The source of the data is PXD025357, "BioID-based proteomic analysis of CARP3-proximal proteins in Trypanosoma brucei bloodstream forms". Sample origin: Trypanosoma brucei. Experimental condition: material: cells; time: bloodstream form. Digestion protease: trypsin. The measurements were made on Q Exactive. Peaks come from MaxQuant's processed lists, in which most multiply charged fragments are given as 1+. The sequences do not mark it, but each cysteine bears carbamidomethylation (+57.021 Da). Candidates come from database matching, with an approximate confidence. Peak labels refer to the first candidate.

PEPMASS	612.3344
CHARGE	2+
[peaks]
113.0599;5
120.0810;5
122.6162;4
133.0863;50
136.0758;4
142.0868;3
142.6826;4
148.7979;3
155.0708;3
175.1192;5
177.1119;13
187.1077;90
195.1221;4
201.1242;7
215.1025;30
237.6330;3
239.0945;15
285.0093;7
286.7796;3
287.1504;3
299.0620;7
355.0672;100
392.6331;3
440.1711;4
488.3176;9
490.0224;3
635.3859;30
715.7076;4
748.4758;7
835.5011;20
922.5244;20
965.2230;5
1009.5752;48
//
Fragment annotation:
- y1 +R, 175.1192
- y4 +SLL, 488.3176
- y5 +F, 635.3859
- y6 +I, 748.4758
- y7 +S, 835.5011
- y8 +S, 922.5244
- y9 +S, 1009.5752
- b2 +DV, 215.1025
- a2, 187.1077
- internal SI, 201.1242
- imm. F, 120.0810
Top hit: DVSSSIFSLLR
Certainty: very strong, 99%
PTMs: none; Formula: C54H90N14O18; Theoretical neutral mass: 1222.6558 Da; Precursor error: -1.2 ppm; Matched intensity: 52%; Bond coverage: 7 of 10; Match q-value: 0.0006; Organism: Trypanosoma brucei; Measured neutral mass: 1222.654 Da; Order not shown by the fragments: D1-V2, S8-L10